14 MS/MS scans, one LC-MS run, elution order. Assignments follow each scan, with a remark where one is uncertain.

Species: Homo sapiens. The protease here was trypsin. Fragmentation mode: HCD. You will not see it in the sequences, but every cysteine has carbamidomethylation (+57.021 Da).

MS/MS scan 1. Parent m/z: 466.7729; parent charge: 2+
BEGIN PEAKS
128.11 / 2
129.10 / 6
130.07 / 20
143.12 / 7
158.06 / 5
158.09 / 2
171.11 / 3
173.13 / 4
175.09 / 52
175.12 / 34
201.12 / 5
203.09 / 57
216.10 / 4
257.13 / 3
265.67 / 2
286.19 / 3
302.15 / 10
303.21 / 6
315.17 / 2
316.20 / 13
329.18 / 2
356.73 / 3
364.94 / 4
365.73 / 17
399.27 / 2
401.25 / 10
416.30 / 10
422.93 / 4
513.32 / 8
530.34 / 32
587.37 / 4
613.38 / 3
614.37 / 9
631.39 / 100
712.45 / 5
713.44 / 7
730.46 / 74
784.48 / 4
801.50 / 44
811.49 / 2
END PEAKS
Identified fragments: y1 175.12, y2 303.21, y3 416.30, y4 530.34, y4++ 265.67, y5 631.39, y5++ 316.20, y6 730.46, y6++ 365.73, y7 801.50, y7++ 401.25, b2 203.09, b3 302.15, y1-NH3 158.09, y2-NH3 286.19, y3-NH3 399.27, y4-NH3 513.32, y5-H2O 613.38, y5-NH3 614.37, y6-H2O 712.45, y6-NH3 713.44, y6-H2O++ 356.73, y7-NH3 784.48, a2 175.09, internal AV-CO 143.12, internal AV 171.11, internal VT-CO 173.13, internal VT 201.12, internal TN 216.10, internal VTN 315.17, internal TNL 329.18
Peptide candidates:
1. MAVTNLKR - very high
PTMs: none | Error: +4.2 ppm | Backbone bonds with an ion: 7 of 7 | Neutral mass: 931.531 Da | Residues whose order the peaks leave open: none

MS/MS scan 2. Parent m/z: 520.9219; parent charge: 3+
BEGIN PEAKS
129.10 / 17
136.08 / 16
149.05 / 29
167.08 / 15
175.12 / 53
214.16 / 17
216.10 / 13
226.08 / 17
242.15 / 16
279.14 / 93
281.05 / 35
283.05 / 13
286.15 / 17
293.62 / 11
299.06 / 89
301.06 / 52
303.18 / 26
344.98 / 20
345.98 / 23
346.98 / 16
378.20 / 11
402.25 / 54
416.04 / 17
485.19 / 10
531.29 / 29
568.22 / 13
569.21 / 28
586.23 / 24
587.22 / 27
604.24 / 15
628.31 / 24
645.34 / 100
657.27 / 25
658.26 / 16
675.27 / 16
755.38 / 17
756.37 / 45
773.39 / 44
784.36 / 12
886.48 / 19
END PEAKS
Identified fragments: y1 175.12, y2 303.18, y3 402.25, y4 531.29, y5 645.34, y6 773.39, y7 886.48, b5 604.24, y2-NH3 286.15, y5-NH3 628.31, y6-H2O 755.38, y6-NH3 756.37, y6-H2O++ 378.20, b4-H2O 485.19, b5-H2O 586.23, b5-NH3 587.22, b6-H2O 657.27, b6-NH3 658.26, internal LQ-CO 214.16, internal NT 216.10, internal LQ 242.15
Peptide candidates:
1. QMENTALQNEVQR - very high
PTMs: none | Error: +4.9 ppm | Backbone bonds with an ion: 8 of 12 | Neutral mass: 1559.744 Da | Residues whose order the peaks leave open: Q1-T5

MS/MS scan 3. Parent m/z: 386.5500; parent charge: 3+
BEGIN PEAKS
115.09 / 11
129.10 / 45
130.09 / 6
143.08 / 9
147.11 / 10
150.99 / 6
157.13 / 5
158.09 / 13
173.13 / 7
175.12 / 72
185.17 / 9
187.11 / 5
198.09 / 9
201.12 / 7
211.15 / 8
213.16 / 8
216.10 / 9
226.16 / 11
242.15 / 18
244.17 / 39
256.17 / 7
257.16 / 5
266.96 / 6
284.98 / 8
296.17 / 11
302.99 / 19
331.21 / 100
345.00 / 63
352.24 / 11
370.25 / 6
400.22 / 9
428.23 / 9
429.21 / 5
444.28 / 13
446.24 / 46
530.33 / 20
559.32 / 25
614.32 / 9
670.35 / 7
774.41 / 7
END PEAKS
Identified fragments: y1 175.12, y3 331.21, y4 446.24, y5 559.32, y7 774.41, b2 143.08, b3 256.17, y1-NH3 158.09, y2-NH3 257.16, y4-H2O 428.23, y4-NH3 429.21, y6-NH3 670.35, a2 115.09, internal QS-H2O 198.09, internal QS 216.10, internal IQ 242.15, internal AIQS 400.22
Peptide candidates:
1. AAIQSQLDGVR - very high
PTMs: none | Error: +7.0 ppm | Backbone bonds with an ion: 7 of 10 | Neutral mass: 1156.628 Da | Residues whose order the peaks leave open: S5-Q6, G9-V10

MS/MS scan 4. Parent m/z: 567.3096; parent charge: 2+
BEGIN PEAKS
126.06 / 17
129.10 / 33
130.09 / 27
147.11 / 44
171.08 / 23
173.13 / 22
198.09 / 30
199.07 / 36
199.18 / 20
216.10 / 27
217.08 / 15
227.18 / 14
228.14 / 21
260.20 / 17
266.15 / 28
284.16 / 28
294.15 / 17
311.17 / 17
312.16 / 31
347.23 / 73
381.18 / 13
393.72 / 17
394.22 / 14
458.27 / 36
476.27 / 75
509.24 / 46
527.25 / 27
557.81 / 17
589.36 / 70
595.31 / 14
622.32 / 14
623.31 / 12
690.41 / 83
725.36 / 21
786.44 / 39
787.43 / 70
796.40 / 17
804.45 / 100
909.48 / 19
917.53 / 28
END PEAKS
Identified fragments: y1 147.11, y2 260.20, y3 347.23, y4 476.27, y5 589.36, y6 690.41, y7 804.45, y8 917.53, b2 217.08, y1-H2O 129.10, y1-NH3 130.09, y4-H2O 458.27, y7-H2O 786.44, y7-NH3 787.43, y7-H2O++ 393.72, y7-NH3++ 394.22, b2-H2O 199.07, b3-H2O 312.16, b5-H2O 527.25, internal NT-H2O 198.09, internal NT 216.10, internal IN 228.14
Peptide candidates:
1. Q(deam)SINTIESLK - moderate
2. QSINTIESLK isolated at M+1 - very low
Either deamidation, or the instrument picked a heavier isotope.
Neutral mass: 1132.605 Da

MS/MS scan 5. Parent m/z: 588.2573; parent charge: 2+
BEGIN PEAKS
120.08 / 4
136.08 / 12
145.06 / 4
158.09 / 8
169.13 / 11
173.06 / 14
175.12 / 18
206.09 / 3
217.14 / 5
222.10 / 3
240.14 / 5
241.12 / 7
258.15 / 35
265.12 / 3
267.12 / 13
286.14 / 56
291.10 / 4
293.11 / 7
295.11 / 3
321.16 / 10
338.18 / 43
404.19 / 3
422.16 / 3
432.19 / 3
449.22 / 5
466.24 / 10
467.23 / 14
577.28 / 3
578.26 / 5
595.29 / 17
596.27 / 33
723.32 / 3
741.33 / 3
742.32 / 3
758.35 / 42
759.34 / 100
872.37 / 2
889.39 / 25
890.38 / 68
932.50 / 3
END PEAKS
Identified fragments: y1 175.12, y2 338.18, y3 467.23, y4 596.27, y5 759.34, y6 890.38, b2 173.06, b3 286.14, y1-NH3 158.09, y2-NH3 321.16, y3-H2O 449.22, y4-H2O 578.26, y5-H2O 741.33, y5-NH3 742.32, y6-H2O 872.37, a2 145.06, a3 258.15, internal YE-CO 265.12, internal MY-CO 267.12, internal YE 293.11, internal MY 295.11, internal YEQ(deam) 422.16, immonium Y 136.08
Peptide candidates:
1. DGLMYEQ(deam)YR - very high
PTMs: deamidation on Q7 | Error: +3.0 ppm | Backbone bonds with an ion: 7 of 8 | Neutral mass: 1174.500 Da | Residues whose order the peaks leave open: D1-G2

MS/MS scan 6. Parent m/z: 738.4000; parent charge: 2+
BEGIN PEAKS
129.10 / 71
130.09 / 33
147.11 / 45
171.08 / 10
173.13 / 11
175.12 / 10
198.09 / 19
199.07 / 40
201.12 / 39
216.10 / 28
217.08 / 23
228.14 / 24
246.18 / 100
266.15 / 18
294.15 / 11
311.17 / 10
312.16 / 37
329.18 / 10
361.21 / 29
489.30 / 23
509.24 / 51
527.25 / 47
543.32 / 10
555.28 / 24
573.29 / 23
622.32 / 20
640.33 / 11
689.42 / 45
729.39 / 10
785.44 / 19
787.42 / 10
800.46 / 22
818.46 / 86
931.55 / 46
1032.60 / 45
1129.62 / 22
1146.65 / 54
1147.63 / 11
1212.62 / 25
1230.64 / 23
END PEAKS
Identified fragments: y1 147.11, y2 246.18, y3 361.21, y4 489.30, y6 689.42, y7 818.46, y8 931.55, y9 1032.60, y10 1147.63, b2 216.10, b3 329.18, y1-H2O 129.10, y1-NH3 130.09, y7-H2O 800.46, y10-H2O 1129.62, b2-H2O 198.09, b2-NH3 199.07, b3-H2O 311.17, b3-NH3 312.16, b5-H2O 527.25, b6-H2O 640.33, b11-H2O 1212.62, precursor-H2O++ 729.39, internal SI-CO 173.13, internal SI 201.12, internal N(deam)T 217.08
Peptide candidates:
1. QSIN(deam)TIESLKDVK - moderate
2. Q(deam)SINTIESLKDVK - very low
3. QSINTIESLKDVK isolated at M+1 - very low
Neutral mass: 1474.785 Da

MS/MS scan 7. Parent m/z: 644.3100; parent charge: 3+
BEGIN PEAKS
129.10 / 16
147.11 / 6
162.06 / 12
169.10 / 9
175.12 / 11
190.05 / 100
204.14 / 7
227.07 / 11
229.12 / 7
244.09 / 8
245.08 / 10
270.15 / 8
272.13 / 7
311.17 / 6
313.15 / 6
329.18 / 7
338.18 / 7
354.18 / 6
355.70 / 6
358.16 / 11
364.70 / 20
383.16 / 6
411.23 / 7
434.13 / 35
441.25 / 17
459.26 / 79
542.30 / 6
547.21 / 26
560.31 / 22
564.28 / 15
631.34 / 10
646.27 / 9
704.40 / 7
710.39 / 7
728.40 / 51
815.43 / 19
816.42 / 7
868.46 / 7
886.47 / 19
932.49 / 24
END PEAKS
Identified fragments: y1 147.11, y2 204.14, y5 459.26, y6 560.31, y7 631.34, y8 728.40, y8++ 364.70, y9 815.43, y10 886.47, b1 190.05, b3 434.13, b4 547.21, b5 646.27, y1-H2O 129.10, y5-H2O 441.25, y6-H2O 542.30, y8-H2O 710.39, y8-H2O++ 355.70, y10-H2O 868.46, a1 162.06, internal PA 169.10, internal ED-H2O 227.07, internal DL 229.12, internal QD 244.09, internal ED 245.08, internal PAT 270.15, internal DGV 272.13, internal PGTG 313.15, internal EDL 358.16
Peptide candidates:
1. (ac)-M(ox)EDLVQDGVASPATPGTGK - very high
PTMs: acetylation on the N-terminus and oxidation on M1 | Error: +4.8 ppm | Backbone bonds with an ion: 12 of 18 | Neutral mass: 1929.908 Da | Residues whose order the peaks leave open: E2-D3, Q6-V9, P15-T17

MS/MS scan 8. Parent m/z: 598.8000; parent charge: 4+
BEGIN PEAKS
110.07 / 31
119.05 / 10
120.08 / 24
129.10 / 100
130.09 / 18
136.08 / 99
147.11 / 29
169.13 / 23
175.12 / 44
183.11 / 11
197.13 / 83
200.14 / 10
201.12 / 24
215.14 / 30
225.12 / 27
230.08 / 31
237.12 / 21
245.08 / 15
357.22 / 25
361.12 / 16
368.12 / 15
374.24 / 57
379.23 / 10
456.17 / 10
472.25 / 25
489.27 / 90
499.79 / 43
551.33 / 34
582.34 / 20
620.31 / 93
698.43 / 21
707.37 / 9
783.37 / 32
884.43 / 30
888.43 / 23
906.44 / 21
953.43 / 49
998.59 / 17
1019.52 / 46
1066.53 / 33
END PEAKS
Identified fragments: y1 147.11, y3 374.24, y4 489.27, y5 620.31, y6 783.37, y7 884.43, y1-H2O 129.10, y1-NH3 130.09, y3-NH3 357.22, y4-NH3 472.25, y18-H2O++ 1066.53, b2-H2O 225.12, b8-H2O 906.44, b9-H2O 1019.52, a2 215.14, internal SI-H2O 183.11, internal SI 201.12, internal N(deam)N 230.08, internal DE 245.08, internal MN(deam)N 361.12, immonium H 110.07, immonium Y 136.08
Peptide candidates:
1. ELESQHSILKDEVTYMN(deam)NLK - high
PTMs: deamidation on N17 | Error: +3.4 ppm | Backbone bonds with an ion: 6 of 19 | Neutral mass: 2391.171 Da | Residues whose order the peaks leave open: E1-V13, N18-L19

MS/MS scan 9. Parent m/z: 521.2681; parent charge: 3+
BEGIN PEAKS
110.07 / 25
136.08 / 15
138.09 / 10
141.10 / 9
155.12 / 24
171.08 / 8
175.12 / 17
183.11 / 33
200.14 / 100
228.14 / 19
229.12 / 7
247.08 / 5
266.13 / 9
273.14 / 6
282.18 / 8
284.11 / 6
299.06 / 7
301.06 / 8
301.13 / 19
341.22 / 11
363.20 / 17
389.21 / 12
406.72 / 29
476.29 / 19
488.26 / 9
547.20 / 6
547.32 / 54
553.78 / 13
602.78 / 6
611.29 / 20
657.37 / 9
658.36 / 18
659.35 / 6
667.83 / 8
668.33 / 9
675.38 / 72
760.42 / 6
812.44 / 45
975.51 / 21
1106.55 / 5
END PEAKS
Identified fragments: y1 175.12, y3 363.20, y4 476.29, y5 547.32, y6 675.38, y7 812.44, y7++ 406.72, y8 975.51, y8++ 488.26, y9 1106.55, y9++ 553.78, y10++ 611.29, y11++ 667.83, b2 228.14, b3 341.22, y6-H2O 657.37, y6-NH3 658.36, y10-NH3++ 602.78, a2 200.14, internal LN(deam) 229.12, internal N(deam)M 247.08, internal HQ 266.13, internal YH-CO 273.14, internal YH 301.13, immonium H 110.07, immonium Y 136.08, y11++ isotope 668.33
Peptide candidates:
1. NLLN(deam)MYHQALSTR - very high
PTMs: deamidation on N4 | Error: +6.8 ppm | Backbone bonds with an ion: 10 of 12 | Neutral mass: 1560.782 Da | Residues whose order the peaks leave open: N1-L2, S11-T12

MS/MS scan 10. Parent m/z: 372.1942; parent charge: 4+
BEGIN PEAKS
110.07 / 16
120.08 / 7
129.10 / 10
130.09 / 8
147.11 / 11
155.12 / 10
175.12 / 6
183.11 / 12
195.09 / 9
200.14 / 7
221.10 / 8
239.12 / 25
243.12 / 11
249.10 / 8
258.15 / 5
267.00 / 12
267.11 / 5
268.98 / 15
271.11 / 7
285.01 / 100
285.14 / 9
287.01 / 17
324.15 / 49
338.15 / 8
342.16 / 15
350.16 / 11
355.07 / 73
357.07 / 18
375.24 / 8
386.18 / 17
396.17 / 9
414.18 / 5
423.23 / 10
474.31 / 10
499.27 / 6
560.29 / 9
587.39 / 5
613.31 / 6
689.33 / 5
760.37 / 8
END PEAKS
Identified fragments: y1 147.11, y3 423.23, y4 560.29, y5 689.33, y6 760.37, b2 239.12, b3 386.18, b4 499.27, b5 613.31, y1-H2O 129.10, y1-NH3 130.09, y2-H2O 258.15, b2-H2O 221.10, internal AEH 338.15, internal EHF-H2O 396.17, internal EHF 414.18, immonium H 110.07, immonium F 120.08
Peptide candidates:
1. HTFLNIAEHFEK - very high
PTMs: none | Error: +4.4 ppm | Backbone bonds with an ion: 9 of 11 | Neutral mass: 1484.748 Da | Residues whose order the peaks leave open: H1-T2, F10-E11

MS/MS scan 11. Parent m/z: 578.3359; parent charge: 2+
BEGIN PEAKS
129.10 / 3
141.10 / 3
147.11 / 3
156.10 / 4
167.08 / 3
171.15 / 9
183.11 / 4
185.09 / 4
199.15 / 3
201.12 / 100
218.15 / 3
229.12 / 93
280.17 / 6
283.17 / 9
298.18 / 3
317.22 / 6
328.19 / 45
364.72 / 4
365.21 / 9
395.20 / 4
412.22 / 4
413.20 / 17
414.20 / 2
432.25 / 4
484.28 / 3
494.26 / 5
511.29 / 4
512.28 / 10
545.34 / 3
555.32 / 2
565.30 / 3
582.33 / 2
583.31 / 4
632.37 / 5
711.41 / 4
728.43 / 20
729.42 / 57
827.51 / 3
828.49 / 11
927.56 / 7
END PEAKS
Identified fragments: y1 147.11, y2 218.15, y3 317.22, y4 432.25, y5 545.34, y6 632.37, y7 729.42, y7++ 365.21, y8 828.49, y9 927.56, b2 229.12, b3 328.19, y1-H2O 129.10, y7-H2O 711.41, a2 201.12, internal PS-H2O 167.08, internal VV-CO 171.15, internal PS 185.09, internal VV 199.15, internal PSL-H2O 280.17, internal PSL 298.18, internal PSLN(deam) 413.20, internal PSLN(deam)V 512.28, internal PSLN(deam)VA 583.31
Peptide candidates:
1. DIVVPSLN(deam)VAK - very high
PTMs: deamidation on N8 | Error: +2.2 ppm | Backbone bonds with an ion: 9 of 10 | Neutral mass: 1154.657 Da | Residues whose order the peaks leave open: D1-I2

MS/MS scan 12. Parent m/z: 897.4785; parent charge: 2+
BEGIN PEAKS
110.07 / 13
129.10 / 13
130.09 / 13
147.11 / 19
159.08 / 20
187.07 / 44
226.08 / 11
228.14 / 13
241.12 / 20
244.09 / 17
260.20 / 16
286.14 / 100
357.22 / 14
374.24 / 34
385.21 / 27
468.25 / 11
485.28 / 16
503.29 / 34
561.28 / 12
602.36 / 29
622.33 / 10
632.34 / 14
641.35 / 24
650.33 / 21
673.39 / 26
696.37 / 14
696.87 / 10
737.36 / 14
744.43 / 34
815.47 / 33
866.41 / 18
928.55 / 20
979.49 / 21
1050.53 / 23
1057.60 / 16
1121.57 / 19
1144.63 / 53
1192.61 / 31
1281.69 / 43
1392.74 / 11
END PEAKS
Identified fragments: y1 147.11, y2 260.20, y3 374.24, y4 503.29, y5 602.36, y6 673.39, y7 744.43, y8 815.47, y9 928.55, y10 1057.60, y11 1144.63, y12 1281.69, y12++ 641.35, b2 187.07, b3 286.14, b4 385.21, b6 650.33, b7 737.36, b8 866.41, b9 979.49, b10 1050.53, b11 1121.57, b11++ 561.28, b12 1192.61, y1-H2O 129.10, y1-NH3 130.09, y3-NH3 357.22, y4-H2O 485.28, y12-H2O++ 632.34, y13-H2O++ 696.37, y13-NH3++ 696.87, a2 159.08, a6 622.33, internal EN-H2O 226.08, internal VQ 228.14, internal EN 244.09, immonium H 110.07
Peptide candidates:
1. DAVVQHSQ(deam)LAAAVENLK - very high
PTMs: deamidation on Q8 | Error: +5.9 ppm | Backbone bonds with an ion: 15 of 16 | Neutral mass: 1792.942 Da | Residues whose order the peaks leave open: D1-A2

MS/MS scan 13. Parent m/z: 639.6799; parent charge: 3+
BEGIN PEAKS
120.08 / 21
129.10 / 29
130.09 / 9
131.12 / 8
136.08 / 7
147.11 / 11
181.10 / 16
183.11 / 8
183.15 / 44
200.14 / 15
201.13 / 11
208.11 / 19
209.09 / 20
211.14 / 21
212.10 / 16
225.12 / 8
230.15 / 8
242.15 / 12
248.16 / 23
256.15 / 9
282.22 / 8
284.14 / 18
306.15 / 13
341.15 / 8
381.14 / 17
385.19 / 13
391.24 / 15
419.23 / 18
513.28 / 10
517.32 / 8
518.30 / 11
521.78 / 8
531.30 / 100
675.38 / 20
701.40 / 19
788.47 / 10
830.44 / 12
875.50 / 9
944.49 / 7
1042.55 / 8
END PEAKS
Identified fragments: y1 147.11, y2 248.16, y4 531.30, y6 701.40, y7 830.44, y8 944.49, b2 209.09, b3 306.15, b4 419.23, b5 518.30, y1-H2O 129.10, y1-NH3 130.09, y2-H2O 230.15, y4-H2O 513.28, a2 181.10, a4 391.24, internal VT-H2O 183.11, internal PL-CO 183.15, internal VT 201.13, internal PL 211.14, internal PN 212.10, internal PW-CO 256.15, internal PW 284.14, internal PNE 341.15, internal PWT 385.19
Peptide candidates:
1. (pyro)-QPPLVTGISPNEGIPWTK - very high
PTMs: cyclisation to pyroglutamate on the N-terminus | Error: +7.0 ppm | Backbone bonds with an ion: 10 of 17 | Neutral mass: 1916.018 Da | Residues whose order the peaks leave open: Q1-P2, T6-P10, G13-I14, P15-W16

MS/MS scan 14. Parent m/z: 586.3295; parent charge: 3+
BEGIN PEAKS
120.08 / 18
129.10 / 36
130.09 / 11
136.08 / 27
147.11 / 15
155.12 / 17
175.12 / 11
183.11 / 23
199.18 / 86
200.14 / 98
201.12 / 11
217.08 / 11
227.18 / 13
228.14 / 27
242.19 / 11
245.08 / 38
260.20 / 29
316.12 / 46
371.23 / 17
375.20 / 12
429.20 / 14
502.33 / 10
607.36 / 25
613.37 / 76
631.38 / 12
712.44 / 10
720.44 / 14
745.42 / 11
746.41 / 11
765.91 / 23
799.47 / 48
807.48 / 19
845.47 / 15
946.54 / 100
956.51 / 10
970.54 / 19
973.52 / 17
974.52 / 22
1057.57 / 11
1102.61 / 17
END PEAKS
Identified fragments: y1 147.11, y2 260.20, y4 502.33, y5 631.38, y6 746.41, y7 845.47, y8 974.52, y9 1102.61, y13++ 765.91, b2 227.18, y1-H2O 129.10, y1-NH3 130.09, y2-H2O 242.19, y3-H2O 371.23, y5-H2O 613.37, y8-H2O 956.51, a2 199.18, internal DEA 316.12, internal LDEA 429.20
Peptide candidates:
1. LLDEALKEVDQ(deam)IELK - very high
PTMs: deamidation on Q11 | Error: +9.1 ppm | Backbone bonds with an ion: 9 of 14 | Neutral mass: 1755.967 Da | Residues whose order the peaks leave open: D3-L6, I12-E13